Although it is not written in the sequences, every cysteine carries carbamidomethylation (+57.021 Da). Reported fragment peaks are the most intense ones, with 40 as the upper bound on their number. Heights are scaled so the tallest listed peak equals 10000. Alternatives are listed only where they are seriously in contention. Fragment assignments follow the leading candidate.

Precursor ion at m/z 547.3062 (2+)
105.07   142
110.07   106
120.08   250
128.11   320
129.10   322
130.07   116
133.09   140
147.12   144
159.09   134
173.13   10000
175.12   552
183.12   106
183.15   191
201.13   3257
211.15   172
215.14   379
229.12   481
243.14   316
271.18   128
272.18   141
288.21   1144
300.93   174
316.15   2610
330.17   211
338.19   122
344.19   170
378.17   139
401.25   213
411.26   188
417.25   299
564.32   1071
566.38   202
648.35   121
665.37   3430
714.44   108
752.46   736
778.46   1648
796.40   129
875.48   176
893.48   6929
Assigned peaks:
| m/z | ion |
|---|---|
| 175.12 | y1 +R |
| 288.21 | y2 +I |
| 417.25 | y3 +E |
| 564.32 | y4 +F |
| 665.37 | y5 +T |
| 778.46 | y6 +I |
| 893.48 | y7 +D |
| 201.13 | b2 +SI |
| 316.15 | b3 +D |
| 271.18 | y2-NH3 |
| 648.35 | y5-NH3 |
| 875.48 | y7-H2O |
| 183.12 | b2-H2O |
| 173.13 | a2 |
| 215.14 | int IT |
| 229.12 | int ID |
| 243.14 | int EI |
| 330.17 | int DIT |
| 378.17 | int TFE |
| 120.08 | imm. F |
Call: SIDITFEIR, almost certain
PTMs: none
Formula: C49H80N12O16
Calculated monoisotopic mass: 1092.5815 Da
Precursor mass error: +14.9 ppm
Backbone bonds with an ion: 7 of 8
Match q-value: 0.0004
Protein's organism: Brochothrix thermosphacta
Precursor neutral mass: 1092.598 Da
Order not shown by the fragments: S1-I2

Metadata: Experimental condition: material: bacterial cells; medium: meat simulation medium; time: exponential growth phase. Digestion enzyme: trypsin. How were the spectra acquired? On Q Exactive HF-X, using HCD.